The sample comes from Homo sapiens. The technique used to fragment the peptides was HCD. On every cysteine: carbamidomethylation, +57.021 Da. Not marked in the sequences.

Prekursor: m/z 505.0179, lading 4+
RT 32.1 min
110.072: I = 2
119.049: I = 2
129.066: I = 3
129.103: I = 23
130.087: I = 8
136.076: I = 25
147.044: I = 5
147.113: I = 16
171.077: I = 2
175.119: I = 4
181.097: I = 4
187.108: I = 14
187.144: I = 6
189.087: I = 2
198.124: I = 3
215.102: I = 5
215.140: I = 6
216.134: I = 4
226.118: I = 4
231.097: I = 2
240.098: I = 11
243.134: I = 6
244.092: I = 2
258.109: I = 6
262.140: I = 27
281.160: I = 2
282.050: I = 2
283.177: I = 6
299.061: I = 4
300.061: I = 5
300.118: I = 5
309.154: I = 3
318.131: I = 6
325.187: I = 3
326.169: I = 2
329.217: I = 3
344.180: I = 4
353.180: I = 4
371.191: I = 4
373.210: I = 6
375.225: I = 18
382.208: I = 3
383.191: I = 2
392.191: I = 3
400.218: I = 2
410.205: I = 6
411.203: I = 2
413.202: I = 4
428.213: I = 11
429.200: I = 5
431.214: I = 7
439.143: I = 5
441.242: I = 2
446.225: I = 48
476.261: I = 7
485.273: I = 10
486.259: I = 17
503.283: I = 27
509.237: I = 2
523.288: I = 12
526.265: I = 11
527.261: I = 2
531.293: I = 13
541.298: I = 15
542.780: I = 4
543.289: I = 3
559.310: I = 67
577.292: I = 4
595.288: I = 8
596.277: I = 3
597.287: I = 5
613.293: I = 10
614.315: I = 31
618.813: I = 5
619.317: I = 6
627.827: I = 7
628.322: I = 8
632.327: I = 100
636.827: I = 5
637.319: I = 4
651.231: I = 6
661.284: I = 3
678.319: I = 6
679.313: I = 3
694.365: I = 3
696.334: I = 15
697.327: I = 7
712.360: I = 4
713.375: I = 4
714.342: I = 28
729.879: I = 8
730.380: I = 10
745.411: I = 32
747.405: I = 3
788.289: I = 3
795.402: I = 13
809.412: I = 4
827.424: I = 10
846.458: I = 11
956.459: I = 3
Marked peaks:
147.113  y1 +K
262.140  y2 +D
375.225  y3 +I
503.283  y4 +Q
632.327  y5 +E
745.411  y6 +I
373.210  y6(2+)
846.458  y7 +T
729.879  y13(2+)
216.134  b2 +KS
446.225  b4 +TE
559.310  b5 +L
636.827  b12(2+)
129.103  y1-H2O
130.087  y1-NH3
485.273  y4-H2O
486.259  y4-NH3
614.315  y5-H2O
198.124  b2-H2O
428.213  b4-H2O
429.200  b4-NH3
215.102  b4-NH3(2+)
541.298  b5-H2O
577.292  b11-H2O(2+)
627.827  b12-H2O(2+)
171.077  internal ST-H2O
187.144  internal TI-CO
189.087  internal ST
215.140  internal TI
231.097  internal TE
240.098  internal EQ-H2O
243.134  internal EL
244.092  internal NE
258.109  internal EQ
283.177  internal PGK
300.118  internal STE-H2O
318.131  internal STE
326.169  internal TEL-H2O
344.180  internal TEL
353.180  internal IEQ-H2O
371.191  internal IEQ
431.214  internal STEL
526.265  internal PGKNE
613.293  internal PGKNES
730.380  y13(2+) M+1
Suggested sequence: KSTELPGKNESTIEQIDK (99%)
Modifications: none
Formula: C85H145N23O33
Theoretical neutral mass: 2016.0375 Da
Explained intensity: 67%
Bond coverage: 10 of 17
From protein: Tyrosine-protein phosphatase non-receptor type 12 (PTPN12, Q05209)
Precursor neutral mass: 2016.042 Da
Order taken from the database: K1-S2, T3-E4, P6-S11